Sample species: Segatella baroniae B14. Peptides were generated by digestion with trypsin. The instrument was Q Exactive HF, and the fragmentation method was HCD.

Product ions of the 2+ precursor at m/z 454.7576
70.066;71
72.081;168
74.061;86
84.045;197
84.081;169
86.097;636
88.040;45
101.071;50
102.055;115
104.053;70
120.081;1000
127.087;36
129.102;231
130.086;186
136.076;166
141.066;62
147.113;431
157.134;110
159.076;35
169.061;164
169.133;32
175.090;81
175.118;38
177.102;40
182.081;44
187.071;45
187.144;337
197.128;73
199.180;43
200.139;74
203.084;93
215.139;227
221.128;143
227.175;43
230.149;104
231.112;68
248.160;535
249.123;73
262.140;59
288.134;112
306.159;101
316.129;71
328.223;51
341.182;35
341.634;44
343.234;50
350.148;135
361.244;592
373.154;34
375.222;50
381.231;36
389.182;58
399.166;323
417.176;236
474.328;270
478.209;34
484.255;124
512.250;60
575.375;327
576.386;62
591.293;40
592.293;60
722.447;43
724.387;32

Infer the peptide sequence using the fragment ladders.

Precursor m/z 454.7576, charge 2+, neutral mass 907.501 Da.

y series, reading in from the C-terminus, initial value water plus a proton (19.018):
y1 147.113: +128.095 = K
y2 248.160: +101.047 = T
y3 361.244: +113.084 = L/I
y4 474.328: +113.084 = L/I
y5 575.375: +101.047 = T
y6 722.447: +147.072 = F
Delta mass, final y ion to intact peptide (MH+): 186.06 = maybe W, or A + D, or E + G; order not shown

That gives <gap 186.06>FTLLTK; these steps do not settle the rest. Mass does not tell L from I, so L stands for either.

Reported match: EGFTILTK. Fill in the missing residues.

- EG: calculated 186.064, observed 186.06
Calculated mass 907.501 Da; observed 907.501 Da.

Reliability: 99%
Explained peaks: 74.06 [T immonium], 84.05 [E-H2O immonium], 84.08 [K-NH3 immonium], 86.10 [L/I immonium], 102.06 [a1], 120.08 [F immonium], 129.10 [y1-H2O], 130.09 [y1-NH3], 147.11 [y1], 159.08 [a2], 169.06 [b2-H2O], 187.07 [b2], 187.14 [int TI-CO], 197.13 [int TI-H2O], 199.18 [int IL-CO], 215.14 [int TI], 221.13 [int FT-CO], 227.18 [int IL], 230.15 [y2-H2O], 231.11 [int FT-H2O], 248.16 [y2], 249.12 [int FT], 316.13 [b3-H2O], 328.22 [int TIL], 343.23 [y3-H2O], 361.24 [y3], 381.23 [y7-H2O++], 417.18 [b4-H2O], 474.33 [y4], 575.38 [y5], 722.45 [y6]